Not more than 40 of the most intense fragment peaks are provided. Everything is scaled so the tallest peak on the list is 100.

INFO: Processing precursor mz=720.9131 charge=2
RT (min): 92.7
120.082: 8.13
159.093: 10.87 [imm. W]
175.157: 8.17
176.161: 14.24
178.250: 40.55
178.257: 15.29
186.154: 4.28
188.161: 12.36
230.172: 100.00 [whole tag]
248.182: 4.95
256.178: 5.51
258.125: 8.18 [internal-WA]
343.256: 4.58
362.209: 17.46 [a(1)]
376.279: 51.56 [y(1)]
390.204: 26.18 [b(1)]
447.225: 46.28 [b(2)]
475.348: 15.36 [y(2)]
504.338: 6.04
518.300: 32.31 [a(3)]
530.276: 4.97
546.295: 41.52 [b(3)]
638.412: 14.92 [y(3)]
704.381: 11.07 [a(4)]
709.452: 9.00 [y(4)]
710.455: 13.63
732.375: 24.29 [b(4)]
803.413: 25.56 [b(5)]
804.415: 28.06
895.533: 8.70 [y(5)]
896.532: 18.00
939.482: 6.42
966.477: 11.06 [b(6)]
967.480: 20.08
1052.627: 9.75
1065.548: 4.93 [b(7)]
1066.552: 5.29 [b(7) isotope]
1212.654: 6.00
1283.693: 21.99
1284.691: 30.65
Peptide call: [TMT6plex]-C[Carbamidomethyl]GVWAYVK[TMT6plex]
Probability correct: 99%
Runners-up: -
Formula: C62[13C]8H107N13[15N]2O15S
Precursor error: +8.0 ppm
Intensity explained: 62%
Cleavages seen: 7 of 7
Source protein: Formate dehydrogenase (Dhaf_1509, B8FP36)
Residues: 56-63
Taxon: Desulfitobacterium hafniense
Observed mass: 1439.812 Da
Order taken from the database: none

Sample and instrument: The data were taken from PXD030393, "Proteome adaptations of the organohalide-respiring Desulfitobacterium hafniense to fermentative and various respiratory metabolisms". Sample from Desulfitobacterium hafniense DCB-2. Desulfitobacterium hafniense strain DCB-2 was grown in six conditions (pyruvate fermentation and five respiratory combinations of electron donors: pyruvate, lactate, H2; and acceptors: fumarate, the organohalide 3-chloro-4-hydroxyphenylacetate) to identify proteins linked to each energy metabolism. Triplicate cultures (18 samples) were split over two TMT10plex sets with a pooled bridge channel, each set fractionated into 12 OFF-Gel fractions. Sample conditions: strain: DCB-2; material: cells; extract: OFF-Gel peptide fraction; fraction: 12. Proteolysis was carried out with trypsin. Spectra were acquired by HCD fragmentation; the instrument was Orbitrap Fusion Lumos.